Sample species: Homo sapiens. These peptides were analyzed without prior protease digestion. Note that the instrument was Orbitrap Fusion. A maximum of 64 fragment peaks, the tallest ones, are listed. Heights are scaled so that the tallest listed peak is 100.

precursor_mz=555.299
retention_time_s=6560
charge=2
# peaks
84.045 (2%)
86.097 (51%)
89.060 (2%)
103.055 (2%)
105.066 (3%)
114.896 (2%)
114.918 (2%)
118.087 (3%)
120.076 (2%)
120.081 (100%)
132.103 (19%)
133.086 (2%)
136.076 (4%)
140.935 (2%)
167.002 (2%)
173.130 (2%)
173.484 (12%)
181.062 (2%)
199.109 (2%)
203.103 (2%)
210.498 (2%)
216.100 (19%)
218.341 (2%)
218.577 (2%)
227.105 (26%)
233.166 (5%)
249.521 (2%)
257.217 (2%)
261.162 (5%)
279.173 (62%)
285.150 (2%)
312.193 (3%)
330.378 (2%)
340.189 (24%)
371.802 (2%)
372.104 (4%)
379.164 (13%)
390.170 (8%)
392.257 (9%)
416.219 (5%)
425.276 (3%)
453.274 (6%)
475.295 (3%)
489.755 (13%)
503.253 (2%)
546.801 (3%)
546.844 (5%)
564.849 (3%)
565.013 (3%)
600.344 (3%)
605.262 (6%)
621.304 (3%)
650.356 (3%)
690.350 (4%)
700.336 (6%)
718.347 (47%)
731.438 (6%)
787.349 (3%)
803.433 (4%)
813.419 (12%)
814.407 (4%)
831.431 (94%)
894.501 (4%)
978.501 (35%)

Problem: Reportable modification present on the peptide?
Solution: No, nothing to report.

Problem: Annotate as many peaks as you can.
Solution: 84.045 -> E-H2O immonium, 86.097 -> L/I immonium, 120.081 -> F immonium, 132.103 -> y1, 136.076 -> Y immonium, 199.109 -> int. PE-CO, 216.100 -> b2, 227.105 -> int. PE, 261.162 -> y2-H2O, 279.173 -> y2, 340.189 -> int. PEI, 379.164 -> b3, 390.170 -> int. YPE, 392.257 -> y3, 453.274 -> int. PEII, 503.253 -> int. YPEI, 600.344 -> int. PEIIF, 605.262 -> b5, 690.350 -> a6, 700.336 -> b6-H2O, 718.347 -> b6, 731.438 -> y6, 803.433 -> a7, 813.419 -> b7-H2O, 814.407 -> b7-NH3, 831.431 -> b7, 894.501 -> y7, 978.501 -> b8

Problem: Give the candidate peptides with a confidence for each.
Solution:
1) SQYPEIIFL (prob. 99%)

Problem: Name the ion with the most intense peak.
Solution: m/z 120.081 represents F immonium, namely the immonium ion of phenylalanine.